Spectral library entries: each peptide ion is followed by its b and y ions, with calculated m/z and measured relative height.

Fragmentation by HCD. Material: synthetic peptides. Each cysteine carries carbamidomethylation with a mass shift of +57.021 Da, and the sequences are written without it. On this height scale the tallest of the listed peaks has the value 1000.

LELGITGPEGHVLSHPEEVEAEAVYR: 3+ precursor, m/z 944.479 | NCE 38
175.119=375 y1
243.134=739 b2
338.182=112 y2
356.218=96 b3
413.239=193 b4
437.251=80 y3
508.288=294 y4
637.330=61 y5
646.312=61 y11²⁺
708.367=280 y6
814.899=47 y14²⁺
837.410=210 y7
864.434=47 y15²⁺
932.963=39 y16²⁺
936.479=190 y8
961.474=70 y17²⁺
1065.521=198 y9
1074.521=73 y19²⁺
1103.032=111 y20²⁺
1153.556=64 y21²⁺
1194.564=104 y10
1291.616=1000 y11
1428.675=223 y12
1515.707=270 y13
1628.792=244 y14
1727.860=81 y15

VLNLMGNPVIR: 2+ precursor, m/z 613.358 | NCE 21
175.119=96 y1
213.160=263 b2
288.203=41 y2
327.203=454 b3
440.287=380 b4
450.260=14 y8²⁺
484.324=262 y4
507.282=351 y9²⁺
563.824=129 y10²⁺
571.327=289 b5
598.367=120 y5
628.349=30 b6
655.389=1000 y6
742.392=81 b7
786.429=908 y7
899.513=250 y8
938.513=25 b9
1013.556=475 y9
1051.597=51 b10

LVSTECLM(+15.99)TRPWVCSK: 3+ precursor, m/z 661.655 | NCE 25
147.113=19 y1
213.160=189 b2
300.192=19 b3
394.175=24 y3
466.742=11 y7²⁺
517.266=15 y8²⁺
590.784=7 y9²⁺
647.326=14 y10²⁺
652.820=61 b11²⁺
727.341=59 y11²⁺
776.376=13 y6
791.862=81 y12²⁺
795.394=25 b13²⁺
842.386=114 y13²⁺
885.902=1000 y14²⁺
935.436=45 y15²⁺
1033.525=7 y8

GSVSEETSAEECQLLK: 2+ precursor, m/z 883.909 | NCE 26
145.061=12 b2
147.113=203 y1
244.129=61 b3
260.197=263 y2
331.161=186 b4
373.281=170 y3
460.204=96 b5
501.340=96 y4
589.246=139 b6
661.370=297 y5
690.294=139 b7
762.348=102 y13²⁺
777.326=63 b8
790.413=429 y6
811.883=47 y14²⁺
848.363=73 b9
919.455=770 y7
977.406=56 b10
990.492=760 y8
1077.525=1000 y9
1106.448=43 b11
1178.572=956 y10
1307.615=605 y11
1436.657=199 y12
1507.622=38 b14
1523.689=165 y13

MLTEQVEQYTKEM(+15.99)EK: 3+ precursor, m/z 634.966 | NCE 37
147.113=364 y1
245.132=1000 b2
276.155=219 y2
346.180=281 b3
391.192=75 y6²⁺
423.191=515 y3
552.233=490 y4
601.274=214 y9²⁺
650.808=286 y10²⁺
680.328=563 y5
714.837=229 y11²⁺
779.359=310 y12²⁺
781.376=954 y6
829.883=114 y13²⁺
944.439=701 y7
1072.498=327 y8
1201.541=677 y9
1300.609=131 y10

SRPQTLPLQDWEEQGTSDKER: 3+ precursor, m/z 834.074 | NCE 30
175.119=502 y1
244.140=133 b2
390.722=149 b7²⁺
396.696=99 y7²⁺
432.257=264 y3
460.725=123 y8²⁺
525.247=167 y9²⁺
570.299=156 b5
634.315=171 y5
682.807=141 y11²⁺
683.383=1000 b6
726.367=261 b12²⁺
735.363=251 y6
740.321=117 y12²⁺
790.889=139 b13²⁺
792.385=731 y7
893.520=361 b8
909.419=269 y15²⁺
920.443=415 y8
1021.579=207 b9
1049.486=528 y9
1129.040=146 y19²⁺
1136.606=738 b10
1178.528=404 y10
1322.685=152 b11
1479.635=212 y12

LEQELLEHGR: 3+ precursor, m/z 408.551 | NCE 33
175.119=465 y1
185.103=109 y3²⁺
232.140=373 y2
243.134=335 b2
249.625=49 y4²⁺
306.167=248 y5²⁺
362.709=212 y6²⁺
369.199=861 y3
371.193=117 b3
427.230=117 y7²⁺
491.259=95 y8²⁺
498.242=1000 y4
500.235=73 b4
555.781=117 y9²⁺
611.326=781 y5
613.319=53 b5
724.410=536 y6
853.453=317 y7

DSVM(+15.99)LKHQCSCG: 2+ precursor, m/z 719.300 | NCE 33
203.066=447 b2
236.070=1000 y2
302.135=507 b3
323.102=358 y3
449.170=666 b4
478.237=171 b8²⁺
483.133=327 y4
495.218=70 y8²⁺
558.252=189 b9²⁺
562.254=174 b5
568.736=442 y9²⁺
601.768=176 b10²⁺
611.191=203 y5
618.270=411 y10²⁺
661.786=266 y11²⁺
681.784=148 b11²⁺
748.250=625 y6
876.345=692 y7
955.467=271 b8
989.429=496 y8
1115.497=68 b9
1136.465=296 y9
1202.529=84 b10

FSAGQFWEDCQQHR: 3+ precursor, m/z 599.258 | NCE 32
175.119=541 y1
235.108=509 b2
312.178=483 y2
363.166=47 b4
364.666=93 y5²⁺
422.180=71 y6²⁺
440.236=316 y3
486.701=118 y7²⁺
491.225=131 b5
568.295=226 y4
579.741=462 y8²⁺
638.293=27 b6
653.275=683 y9²⁺
717.304=82 y10²⁺
728.326=835 y5
745.815=480 y11²⁺
781.334=518 y12²⁺
824.373=20 b7
824.850=455 y13²⁺
843.353=776 y6
972.395=1000 y7
1158.474=819 y8
1305.543=419 y9

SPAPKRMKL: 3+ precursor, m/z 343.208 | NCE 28
132.102=54 y1
185.092=114 b2
256.129=18 b3
260.197=15 y2
338.220=15 y5²⁺
386.747=1000 y6²⁺
422.265=610 y7²⁺
448.760=21 b8²⁺
470.792=217 y8²⁺
547.338=46 y4
675.433=110 y5
772.486=429 y6
843.523=68 y7

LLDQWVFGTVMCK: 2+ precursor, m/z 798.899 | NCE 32
147.113=583 y1
227.175=687 b2
307.143=372 y2
342.202=324 b3
438.184=684 y3
470.261=318 b4
537.252=237 y4
656.340=189 b5
695.321=644 y6
842.390=1000 y7
941.458=732 y8

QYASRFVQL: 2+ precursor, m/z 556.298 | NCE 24
132.102=373 y1
260.160=664 y2
292.129=324 b2
359.229=62 y3
363.166=124 b3
377.188=9 b6²⁺
410.737=48 y7²⁺
426.722=120 b7²⁺
450.198=7 b4
490.751=605 b8²⁺
492.269=22 y8²⁺
506.297=41 y4
606.299=29 b5
662.398=87 y5
749.430=349 y6
753.368=61 b6
820.468=1000 y7
852.436=512 b7
980.495=73 b8
983.531=133 y8

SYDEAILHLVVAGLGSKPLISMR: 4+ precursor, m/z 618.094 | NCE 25
175.119=3 y1
251.103=153 b2
358.710=11 y6²⁺
366.130=53 b3
410.573=4 y12³⁺
422.757=4 y7²⁺
443.595=8 y13³⁺
465.222=10 b8²⁺
466.273=5 y8²⁺
494.784=26 y9²⁺
495.172=10 b4
521.764=11 b9²⁺
551.326=13 y10²⁺
559.999=21 y16³⁺
566.209=10 b5
571.298=16 b10²⁺
579.837=55 y11²⁺
597.694=39 y17³⁺
615.355=63 y12²⁺
617.672=4 b18³⁺
620.832=10 b11²⁺
635.389=60 y18³⁺
656.351=9 b12²⁺
659.068=103 y19³⁺
664.890=92 y13²⁺
684.862=5 b13²⁺
702.082=137 y20³⁺
714.424=27 y14²⁺
716.412=41 y6
740.424=1000 y21³⁺
770.966=21 y15²⁺
794.779=30 y22³⁺
813.430=4 b16²⁺
839.495=26 y16²⁺
896.037=23 y17²⁺
929.436=9 b8
952.579=3 y18²⁺
988.561=6 y9
1042.520=10 b9
1141.589=10 b10
1240.657=3 b11